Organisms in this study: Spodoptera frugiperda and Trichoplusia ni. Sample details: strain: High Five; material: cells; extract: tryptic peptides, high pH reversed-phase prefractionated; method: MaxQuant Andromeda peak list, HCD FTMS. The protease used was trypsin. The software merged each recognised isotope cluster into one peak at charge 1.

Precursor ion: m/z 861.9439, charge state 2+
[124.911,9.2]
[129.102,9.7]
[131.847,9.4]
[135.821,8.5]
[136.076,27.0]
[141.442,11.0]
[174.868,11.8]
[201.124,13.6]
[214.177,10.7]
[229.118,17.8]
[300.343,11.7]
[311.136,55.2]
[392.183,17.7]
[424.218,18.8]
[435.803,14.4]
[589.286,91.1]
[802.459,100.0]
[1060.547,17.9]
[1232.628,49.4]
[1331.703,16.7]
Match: DLYVTATEIKPEESK (90%)
Error: +0.5 ppm
Bonds covered: 5 of 14
Residues whose order the peaks leave open: D1-L2, T5-A6, T7-K10, P11-K15
Ion assignments: y1-H2O 129.10 | imm. Y 136.08 | a2 201.12 | b2 229.12 | b3 392.18 | y5 589.29 | y9 1060.55 | y11 1232.63 | y12 1331.70